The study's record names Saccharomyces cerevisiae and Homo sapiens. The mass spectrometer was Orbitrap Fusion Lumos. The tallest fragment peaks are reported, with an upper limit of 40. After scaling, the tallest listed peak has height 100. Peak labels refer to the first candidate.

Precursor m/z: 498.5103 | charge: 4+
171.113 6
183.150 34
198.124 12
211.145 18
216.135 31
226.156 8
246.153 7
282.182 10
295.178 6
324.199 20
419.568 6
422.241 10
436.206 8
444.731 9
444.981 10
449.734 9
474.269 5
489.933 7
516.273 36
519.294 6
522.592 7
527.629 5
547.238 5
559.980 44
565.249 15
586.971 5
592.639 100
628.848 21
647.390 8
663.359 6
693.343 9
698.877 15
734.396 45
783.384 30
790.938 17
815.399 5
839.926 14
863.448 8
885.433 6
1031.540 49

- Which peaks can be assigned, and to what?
  171.113 -> GL internal | 183.150 -> PL-CO internal | 198.124 -> b2-H2O | 211.145 -> PL internal | 216.135 -> b2 | 226.156 -> KP internal | 282.182 -> PLA internal | 295.178 -> b3-H2O | 419.568 -> y12+++ | 436.206 -> y4 | 444.731 -> y17++++ | 444.981 -> y17++++ isotope | 516.273 -> y10++ | 522.592 -> y15+++ | 547.238 -> y5-H2O | 565.249 -> y5 | 592.639 -> y17+++ | 628.848 -> y12++ | 663.359 -> y13-H3PO4++ | 693.343 -> y6 | 698.877 -> y14-H3PO4++ | 783.384 -> y15++ | 790.938 -> y16-H3PO4++ | 839.926 -> y16++ | 863.448 -> y8 | 1031.540 -> y10

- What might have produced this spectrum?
  SKPLAAS[Phospho]PKPAGLKESSDK
Chance of being right: 0.99